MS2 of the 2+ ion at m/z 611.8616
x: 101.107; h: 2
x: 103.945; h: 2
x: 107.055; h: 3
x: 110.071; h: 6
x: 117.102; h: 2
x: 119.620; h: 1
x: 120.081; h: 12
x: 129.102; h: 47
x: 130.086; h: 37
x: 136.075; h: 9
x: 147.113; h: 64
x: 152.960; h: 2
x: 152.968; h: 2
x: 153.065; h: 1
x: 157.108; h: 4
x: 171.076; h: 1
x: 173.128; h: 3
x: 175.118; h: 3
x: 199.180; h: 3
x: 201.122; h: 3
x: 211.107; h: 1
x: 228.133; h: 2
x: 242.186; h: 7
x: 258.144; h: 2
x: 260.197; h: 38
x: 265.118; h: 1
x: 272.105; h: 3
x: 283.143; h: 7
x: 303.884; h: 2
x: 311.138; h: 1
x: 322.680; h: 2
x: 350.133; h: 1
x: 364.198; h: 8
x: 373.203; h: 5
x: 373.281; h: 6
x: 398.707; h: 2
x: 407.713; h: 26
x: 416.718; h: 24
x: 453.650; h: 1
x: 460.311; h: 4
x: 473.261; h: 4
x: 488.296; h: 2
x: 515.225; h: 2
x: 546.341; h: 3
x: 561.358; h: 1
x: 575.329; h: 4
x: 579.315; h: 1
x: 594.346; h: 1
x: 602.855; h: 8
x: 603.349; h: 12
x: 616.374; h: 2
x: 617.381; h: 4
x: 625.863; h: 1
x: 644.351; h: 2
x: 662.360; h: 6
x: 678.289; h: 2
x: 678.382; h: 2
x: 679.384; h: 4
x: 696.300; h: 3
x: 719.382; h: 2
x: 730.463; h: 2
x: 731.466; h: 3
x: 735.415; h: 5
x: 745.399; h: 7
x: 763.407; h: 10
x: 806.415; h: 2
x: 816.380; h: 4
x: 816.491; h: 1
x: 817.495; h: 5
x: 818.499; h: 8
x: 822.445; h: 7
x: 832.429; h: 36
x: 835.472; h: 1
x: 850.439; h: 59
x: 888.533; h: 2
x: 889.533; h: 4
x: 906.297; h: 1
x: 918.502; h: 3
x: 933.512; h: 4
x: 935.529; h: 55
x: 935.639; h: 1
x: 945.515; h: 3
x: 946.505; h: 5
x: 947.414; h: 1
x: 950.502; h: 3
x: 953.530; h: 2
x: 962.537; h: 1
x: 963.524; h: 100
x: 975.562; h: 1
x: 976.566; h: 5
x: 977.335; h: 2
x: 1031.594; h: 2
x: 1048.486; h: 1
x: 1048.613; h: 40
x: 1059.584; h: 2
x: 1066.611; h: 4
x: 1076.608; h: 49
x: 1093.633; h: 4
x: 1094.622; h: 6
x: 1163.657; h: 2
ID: RIAFSSTSLLK
Chance of being right: 99%
Modified residues: none
Elemental formula: C55H95N15O16
Calculated mass: 1221.7081 Da
Explained intensity: 77%
Bonds covered: 9 of 10
Observed mass: 1221.709 Da
Order taken from the database: A3-F4
Fragment assignments: y_1 = 147.113 | y_2 = 260.197 | y_3 = 373.281 | y_4 = 460.311 | y_5 = 561.358 | y_9 = 953.530 | y_10 = 1066.611 | b_4 = 488.296 | b_5 = 575.329 | b_6 = 662.360 | b_7 = 763.407 | b_8 = 850.439 | b_9 = 963.524 | b_10 = 1076.608 | y_1-H2O = 129.102 | y_1-NH3 = 130.086 | y_2-H2O = 242.186 | b_6-H2O = 644.351 | b_6-H2O++ = 322.680 | b_7-H2O = 745.399 | b_7-H2O++ = 373.203 | b_8-H2O = 832.429 | b_8-H2O++ = 416.718 | b_9-H2O = 945.515 | b_9-NH3 = 946.505 | b_9-H2O++ = 473.261 | b_10-NH3 = 1059.584 | a_7 = 735.415 | a_8 = 822.445 | a_9 = 935.529 | a_10 = 1048.613 | p-H2O++ = 602.855 | p-NH3++ = 603.349 | int(SL-CO) = 173.128 | int(SL) = 201.122 | imm K = 101.107 | imm F = 120.081

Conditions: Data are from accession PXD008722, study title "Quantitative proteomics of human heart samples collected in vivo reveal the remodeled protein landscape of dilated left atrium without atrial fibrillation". The sample is from Homo sapiens. The sample: material: right atrium biopsy; clinical group: mitral valve regurgitation; fraction: 6. Protein digestion was performed with trypsin. These are HCD spectra acquired on Q Exactive.